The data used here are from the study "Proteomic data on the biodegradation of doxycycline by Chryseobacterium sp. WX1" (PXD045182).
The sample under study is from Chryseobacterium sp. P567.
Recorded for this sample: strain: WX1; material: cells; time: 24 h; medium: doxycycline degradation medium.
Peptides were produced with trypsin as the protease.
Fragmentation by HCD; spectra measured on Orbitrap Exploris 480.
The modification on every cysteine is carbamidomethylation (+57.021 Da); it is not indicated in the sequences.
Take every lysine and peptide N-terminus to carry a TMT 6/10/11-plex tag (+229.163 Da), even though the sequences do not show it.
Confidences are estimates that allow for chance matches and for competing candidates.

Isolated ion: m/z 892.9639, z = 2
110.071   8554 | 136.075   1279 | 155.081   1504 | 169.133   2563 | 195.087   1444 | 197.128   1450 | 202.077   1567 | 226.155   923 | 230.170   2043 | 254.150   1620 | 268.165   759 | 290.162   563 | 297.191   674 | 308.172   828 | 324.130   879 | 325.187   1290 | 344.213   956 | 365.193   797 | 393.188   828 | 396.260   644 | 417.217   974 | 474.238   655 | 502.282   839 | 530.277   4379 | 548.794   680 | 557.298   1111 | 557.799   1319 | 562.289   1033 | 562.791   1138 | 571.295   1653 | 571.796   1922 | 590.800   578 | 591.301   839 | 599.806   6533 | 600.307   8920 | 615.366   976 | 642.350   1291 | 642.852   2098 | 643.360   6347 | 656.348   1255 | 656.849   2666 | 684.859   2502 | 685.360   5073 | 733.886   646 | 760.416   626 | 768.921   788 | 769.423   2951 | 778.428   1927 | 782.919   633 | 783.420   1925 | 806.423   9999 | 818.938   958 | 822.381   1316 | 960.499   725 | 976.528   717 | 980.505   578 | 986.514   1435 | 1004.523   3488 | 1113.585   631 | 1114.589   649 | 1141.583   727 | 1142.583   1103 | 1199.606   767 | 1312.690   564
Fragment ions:
417.217 y4+
474.238 y5+
344.213 b1+
530.277 b3+
643.360 b4+
806.423 b5+
1004.523 b7+
1141.583 b8+
571.295 b8++
599.806 b9++
656.348 b10++
684.859 b11++
782.919 b13++
986.514 b7-H2O+
562.289 b8-H2O++
590.800 b9-H2O++
502.282 a3+
615.366 a4+
778.428 a5+
976.528 a7+
1113.585 a8+
155.081 internal GP
169.133 internal PV-CO
195.087 internal HG
197.128 internal PV
254.150 internal GPV
268.165 internal LGP
308.172 internal HGL
325.187 internal GLGP
365.193 internal HGLG
393.188 internal PTHG
110.071 imm H
136.075 imm Y
230.170 tag ion
562.791 b8-H2O++ isotope
571.796 b8++ isotope
591.301 b9-H2O++ isotope
600.307 b9++ isotope
1114.589 a8+ isotope
Top hit: NGELYPTHGLGPVAM - 99%
Modifications: only the fixed ones
Elemental formula: C77[13C]4H126N19[15N]O23S
Calculated mass: 1783.9130 Da
Precursor error: +0.1 ppm
Intensity explained: 73%
Neutral mass: 1783.913 Da
Cleavage: one end was not made by the enzyme
Stretches of unproven order: G2-E3, P6-T7, P12-V13, A14-M15